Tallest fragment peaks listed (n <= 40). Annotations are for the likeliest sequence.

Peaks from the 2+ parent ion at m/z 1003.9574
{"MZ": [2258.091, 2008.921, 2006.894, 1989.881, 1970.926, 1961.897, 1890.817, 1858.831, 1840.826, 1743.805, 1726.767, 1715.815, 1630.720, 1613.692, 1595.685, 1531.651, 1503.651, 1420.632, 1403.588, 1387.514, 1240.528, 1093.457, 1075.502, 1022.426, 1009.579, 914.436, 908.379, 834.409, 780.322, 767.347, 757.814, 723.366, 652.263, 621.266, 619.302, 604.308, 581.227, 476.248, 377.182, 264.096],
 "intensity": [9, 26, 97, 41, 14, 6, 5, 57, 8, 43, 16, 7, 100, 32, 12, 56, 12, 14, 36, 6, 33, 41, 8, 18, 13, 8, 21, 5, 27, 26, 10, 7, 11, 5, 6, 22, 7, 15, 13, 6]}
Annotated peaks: 264.096: y2, 377.182: y3, 476.248: y4, 581.227: b5, 604.308: y5, 652.263: b6, 757.814: b13-NH3^2, 780.322: b7, 908.379: b8, 914.436: y7, 1022.426: b9, 1093.457: b10, 1240.528: b11, 1403.588: b12, 1503.651: a13, 1531.651: b13, 1613.692: b14-NH3, 1630.720: b14, 1715.815: a15, 1726.767: b15-NH3, 1743.805: b15, 1840.826: b16-NH3, 2006.894: prec
Rank 1: AQHDEAQQNAFYQVLNM
Certainty: almost certain, 99%
Chemical formula: C86H127N25O29S; Theoretical neutral mass: 2005.8952 Da; Precursor error: +2.5 ppm; Explained intensity: 71%; Bonds covered: 11 of 16; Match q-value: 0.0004; Species: Staphylococcus aureus; Neutral mass: 2005.900 Da

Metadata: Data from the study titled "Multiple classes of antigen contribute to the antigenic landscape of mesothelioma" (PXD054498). organism=Homo sapiens. Sample conditions: material: pleural effusion cells; clinical group: epithelioid malignant pleural mesothelioma; extract: HLA class I peptides (W6/32 immunoprecipitation). Data were acquired on peptides that had not been treated with a protease. The instrument used was Bruker Daltonics timsTOF series.